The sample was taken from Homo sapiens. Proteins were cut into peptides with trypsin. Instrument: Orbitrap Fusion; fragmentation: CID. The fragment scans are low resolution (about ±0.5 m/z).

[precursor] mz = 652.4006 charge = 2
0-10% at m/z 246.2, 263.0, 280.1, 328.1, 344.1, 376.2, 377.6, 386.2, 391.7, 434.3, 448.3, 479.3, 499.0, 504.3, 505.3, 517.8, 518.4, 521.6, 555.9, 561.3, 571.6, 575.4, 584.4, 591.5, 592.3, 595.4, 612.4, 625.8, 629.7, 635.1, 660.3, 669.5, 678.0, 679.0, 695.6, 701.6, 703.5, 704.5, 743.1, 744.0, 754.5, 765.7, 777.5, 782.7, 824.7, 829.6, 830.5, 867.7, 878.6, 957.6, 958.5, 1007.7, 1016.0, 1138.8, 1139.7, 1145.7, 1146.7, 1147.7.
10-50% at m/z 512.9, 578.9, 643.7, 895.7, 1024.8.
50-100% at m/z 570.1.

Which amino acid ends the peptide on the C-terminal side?
Residue: phenylalanine (F).

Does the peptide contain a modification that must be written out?
Yes, record a TMT 6/10/11-plex tag on the N-terminus.

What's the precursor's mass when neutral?
1302.787 Da, the result of (m/z minus 1.00728) times 2.

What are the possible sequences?
[+229.1629]-RILGLLENF
Assignment confidence: confident
Could also be: n/a

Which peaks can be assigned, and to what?
570.1 [b8^2], 512.9 [b7^2], 643.7 [p-H2O^2], 1024.8 [b7], 895.7 [b6], 782.7 [b5], 765.7 [b5-NH3], 669.5 [b4], 504.3 [y4-H2O], 878.6 [b6-NH3], 612.4 [b3], 280.1 [y2], 1007.7 [b7-NH3], 386.2 [b1], 867.7 [a6], 754.5 [a5], 1138.8 [b8]

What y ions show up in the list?
y2.